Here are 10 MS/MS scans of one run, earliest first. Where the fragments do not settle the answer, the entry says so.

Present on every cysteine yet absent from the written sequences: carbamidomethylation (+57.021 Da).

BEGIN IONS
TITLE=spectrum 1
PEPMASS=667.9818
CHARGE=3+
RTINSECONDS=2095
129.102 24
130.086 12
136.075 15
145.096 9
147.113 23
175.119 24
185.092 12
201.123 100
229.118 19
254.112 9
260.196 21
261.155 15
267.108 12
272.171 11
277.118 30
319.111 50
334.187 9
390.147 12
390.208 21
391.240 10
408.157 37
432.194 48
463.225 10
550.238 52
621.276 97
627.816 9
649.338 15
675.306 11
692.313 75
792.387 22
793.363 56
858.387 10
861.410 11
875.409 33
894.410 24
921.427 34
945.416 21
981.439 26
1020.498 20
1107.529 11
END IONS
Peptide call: DIPVHETEVSTTAACSQR selected as M+1 - 99%
Fragment annotation: y1 175.119; a2 201.123; b2 229.118; y4-NH3²⁺ 267.108; internal PVH 334.187; internal AACS 390.147; y3 390.208; y4 550.238; y5 621.276; y6 692.313; b7 792.387; y7 793.363; y8 894.410; b8 921.427; y9 981.439; b9 1020.498; b10 1107.529

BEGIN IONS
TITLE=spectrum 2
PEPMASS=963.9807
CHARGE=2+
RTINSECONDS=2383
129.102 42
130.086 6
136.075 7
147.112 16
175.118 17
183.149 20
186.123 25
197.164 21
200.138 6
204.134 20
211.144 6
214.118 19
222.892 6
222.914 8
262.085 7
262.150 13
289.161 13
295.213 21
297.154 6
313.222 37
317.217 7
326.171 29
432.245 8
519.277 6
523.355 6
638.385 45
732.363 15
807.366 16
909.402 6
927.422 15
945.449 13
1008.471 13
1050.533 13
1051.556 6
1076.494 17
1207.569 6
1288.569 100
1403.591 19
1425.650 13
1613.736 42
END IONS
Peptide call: KALPIDPDIQNSSEENR selected as M+1 - 90%
Fragment annotation: y1 175.118; internal LP-CO 183.149; b2 200.138; internal LP 211.144; y2 289.161; b3-H2O 295.213; b3 313.222; internal PID 326.171; b5 523.355; b6 638.385; y14²⁺ 807.366; y9 1076.494; y11 1288.569; y12 1403.591; y14 1613.736

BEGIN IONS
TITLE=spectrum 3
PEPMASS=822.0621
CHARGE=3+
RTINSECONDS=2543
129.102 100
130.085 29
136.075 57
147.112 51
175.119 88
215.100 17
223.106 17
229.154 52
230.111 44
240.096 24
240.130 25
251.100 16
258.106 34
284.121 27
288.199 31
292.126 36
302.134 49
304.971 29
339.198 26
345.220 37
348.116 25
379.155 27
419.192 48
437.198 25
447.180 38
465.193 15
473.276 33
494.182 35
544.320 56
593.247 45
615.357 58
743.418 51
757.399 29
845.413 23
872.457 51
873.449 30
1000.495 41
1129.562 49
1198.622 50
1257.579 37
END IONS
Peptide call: KEQAQM[+15.9949]LQTMQEQEQAAQGLR selected as M+2 - 95%
Fragment annotation: y1 175.119; b2-H2O 240.130; y2 288.199; y3 345.220; y4 473.276; y5 544.320; y6 615.357; y7 743.418; b7 845.413; y8 872.457; y10 1129.562

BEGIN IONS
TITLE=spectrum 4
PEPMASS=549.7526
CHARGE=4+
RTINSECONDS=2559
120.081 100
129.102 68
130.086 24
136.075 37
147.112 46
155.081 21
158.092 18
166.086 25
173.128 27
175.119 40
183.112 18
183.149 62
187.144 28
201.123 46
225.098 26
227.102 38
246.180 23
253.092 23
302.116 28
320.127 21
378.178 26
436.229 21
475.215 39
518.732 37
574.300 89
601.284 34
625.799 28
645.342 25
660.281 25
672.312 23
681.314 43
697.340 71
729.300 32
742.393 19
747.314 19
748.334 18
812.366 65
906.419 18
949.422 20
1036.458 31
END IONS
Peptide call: KAEESN[+0.9840]SAQTLSHDGGFFNR - 85%
Fragment annotation: imm. F 120.081; y1-NH3 158.092; internal LS-CO 173.128; y1 175.119; b2-NH3 183.112; internal LS 201.123; internal SH 225.098; internal HD 253.092; y3 436.229; y8²⁺ 475.215; y9²⁺ 518.732; y11²⁺ 625.799; b6 660.281; y12-NH3²⁺ 681.314; y6 697.340; b7-H2O 729.300; b7 747.314; y7 812.366; y8 949.422; y9 1036.458

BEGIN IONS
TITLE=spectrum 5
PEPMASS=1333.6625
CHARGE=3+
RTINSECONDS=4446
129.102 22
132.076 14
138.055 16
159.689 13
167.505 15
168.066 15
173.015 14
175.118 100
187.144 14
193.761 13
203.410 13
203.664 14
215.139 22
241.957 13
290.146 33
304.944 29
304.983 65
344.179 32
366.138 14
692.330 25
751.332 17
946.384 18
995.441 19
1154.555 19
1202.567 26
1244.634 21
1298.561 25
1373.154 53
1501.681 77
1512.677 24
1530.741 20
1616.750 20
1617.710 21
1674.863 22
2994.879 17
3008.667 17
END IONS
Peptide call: VVNQGTLLDDVVPPINPPREIDDPSDKKPEEWDDR selected as M+1 - 60%
Fragment annotation: y1 175.118; y2 290.146; y7 946.384; y9 1202.567; y23²⁺ 1373.154; y12 1501.681

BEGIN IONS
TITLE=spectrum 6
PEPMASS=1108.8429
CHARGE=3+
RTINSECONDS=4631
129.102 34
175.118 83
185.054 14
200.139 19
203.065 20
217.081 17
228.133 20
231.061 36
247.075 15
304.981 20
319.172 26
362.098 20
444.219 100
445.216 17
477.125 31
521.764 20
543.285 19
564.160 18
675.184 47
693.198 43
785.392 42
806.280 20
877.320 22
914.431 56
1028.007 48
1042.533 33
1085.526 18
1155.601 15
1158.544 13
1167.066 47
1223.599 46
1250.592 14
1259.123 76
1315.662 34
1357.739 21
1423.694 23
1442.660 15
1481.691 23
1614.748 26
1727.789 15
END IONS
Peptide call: DDMDSEIAIYDGRWEIEELKENQVPGDR selected as M+2 - 99%
Fragment annotation: y1 175.118; internal QV-CO 200.139; a2 203.065; internal SE 217.081; internal QV 228.133; b2 231.061; internal DM 247.075; b3 362.098; y4 444.219; b4 477.125; y9²⁺ 521.764; y5 543.285; b5 564.160; b6-H2O 675.184; b6 693.198; y7 785.392; b7 806.280; b8 877.320; y8 914.431; y17²⁺ 1028.007; y9 1042.533; y18²⁺ 1085.526; y10 1155.601; y19-NH3²⁺ 1158.544; y19²⁺ 1167.066; y20²⁺ 1223.599; y21-NH3²⁺ 1250.592; y21²⁺ 1259.123; y22²⁺ 1315.662; y24²⁺ 1423.694

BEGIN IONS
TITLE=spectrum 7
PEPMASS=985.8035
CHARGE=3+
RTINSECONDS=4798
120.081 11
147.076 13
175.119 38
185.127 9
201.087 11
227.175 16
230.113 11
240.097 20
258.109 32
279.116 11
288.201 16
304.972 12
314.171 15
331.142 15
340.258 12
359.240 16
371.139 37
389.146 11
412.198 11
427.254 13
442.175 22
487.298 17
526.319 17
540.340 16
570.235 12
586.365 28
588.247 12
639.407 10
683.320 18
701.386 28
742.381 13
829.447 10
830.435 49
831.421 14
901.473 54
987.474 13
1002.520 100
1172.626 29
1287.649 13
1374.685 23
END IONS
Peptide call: EQM[+15.9949]AQLFDGLSDTQSDGLTAEDVQALR selected as M+1 - 85%
Fragment annotation: imm. F 120.081; y1 175.119; internal AL 185.127; internal AE 201.087; a2 230.113; b2-H2O 240.097; b2 258.109; y2 288.201; y3 359.240; y4 487.298; y5 586.365; y6 701.386; y7 830.435; y8 901.473; y9 1002.520; y11 1172.626; y12 1287.649; y13 1374.685

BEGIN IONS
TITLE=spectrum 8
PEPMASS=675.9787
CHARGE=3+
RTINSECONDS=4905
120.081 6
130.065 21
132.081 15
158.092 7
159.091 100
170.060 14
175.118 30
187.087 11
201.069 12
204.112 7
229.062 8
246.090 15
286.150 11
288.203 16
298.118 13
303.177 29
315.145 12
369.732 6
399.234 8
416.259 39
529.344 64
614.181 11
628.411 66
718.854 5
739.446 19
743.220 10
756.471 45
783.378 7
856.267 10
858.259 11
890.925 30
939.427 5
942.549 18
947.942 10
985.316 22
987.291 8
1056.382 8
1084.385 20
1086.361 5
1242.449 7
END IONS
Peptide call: MNSQEEDEVWQVIIGAR + a sodium ion in place of a proton (+21.982 Da) (site open) - 90%
Fragment annotation: y1-NH3 158.092; imm. W 159.091; y1 175.118; b2-NH3 229.062; b2 246.090; y3-NH3 286.150; y3 303.177; internal WQ 315.145; y4-NH3 399.234; y4 416.259; y5 529.344; y6 628.411; y12²⁺ 718.854; y7-NH3 739.446; y7 756.471; y13²⁺ 783.378; b7 856.267; y15²⁺ 890.925; y16-NH3²⁺ 939.427; y8 942.549; y16²⁺ 947.942; b8 985.316; a9 1056.382; b9 1084.385

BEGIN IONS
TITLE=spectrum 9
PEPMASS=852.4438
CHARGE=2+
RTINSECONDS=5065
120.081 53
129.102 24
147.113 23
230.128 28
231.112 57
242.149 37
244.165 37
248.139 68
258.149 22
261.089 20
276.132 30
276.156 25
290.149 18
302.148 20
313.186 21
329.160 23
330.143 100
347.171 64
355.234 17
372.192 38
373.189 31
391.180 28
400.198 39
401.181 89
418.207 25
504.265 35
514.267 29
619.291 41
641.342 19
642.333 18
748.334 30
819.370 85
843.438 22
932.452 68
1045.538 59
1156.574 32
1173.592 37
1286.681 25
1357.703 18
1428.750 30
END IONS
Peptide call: QFAALQLIAEDLDEK - 99%
Fragment annotation: imm. F 120.081; y1-H2O 129.102; y1 147.113; internal LQ 242.149; a2 248.139; b2 276.132; y2 276.156; internal FAA 290.149; internal ALQ 313.186; b3-H2O 329.160; b3-NH3 330.143; b3 347.171; internal LQL 355.234; y3 391.180; b4-H2O 400.198; b4-NH3 401.181; b4 418.207; y4 504.265; b5-NH3 514.267; y5 619.291; b6-H2O 641.342; y6 748.334; y7 819.370; parent-H2O²⁺ 843.438; y8 932.452; y9 1045.538; y10-NH3 1156.574; y10 1173.592; y11 1286.681

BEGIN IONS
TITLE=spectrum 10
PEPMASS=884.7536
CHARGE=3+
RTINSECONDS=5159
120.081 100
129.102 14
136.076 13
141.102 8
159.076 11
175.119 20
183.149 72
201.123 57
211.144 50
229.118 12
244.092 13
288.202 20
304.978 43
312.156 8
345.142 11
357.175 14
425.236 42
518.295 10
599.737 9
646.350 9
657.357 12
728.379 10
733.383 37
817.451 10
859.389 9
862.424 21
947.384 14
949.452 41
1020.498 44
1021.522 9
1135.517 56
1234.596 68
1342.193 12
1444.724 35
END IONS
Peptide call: DLQTDMNELFPIVDASESQTELR selected as M+1 - 99%
Fragment annotation: imm. F 120.081; internal AS 159.076; y1 175.119; internal PI-CO 183.149; a2 201.123; internal PI 211.144; b2 229.118; internal NE 244.092; y2 288.202; internal QTD 345.142; b3 357.175; internal PIVD 425.236; y4 518.295; y5 646.350; y6 733.383; y7 862.424; b8 947.384; y8 949.452; y9 1020.498; y10 1135.517; y11 1234.596; y13 1444.724

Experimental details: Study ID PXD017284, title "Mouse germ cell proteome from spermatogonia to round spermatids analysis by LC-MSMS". Sample species: Mus musculus. Experimental condition: material: male germ cells; time: round spermatids; fraction: fraction 1. Protease: trypsin. Mass spectrometer: Q Exactive HF. Fragmentation method: HCD.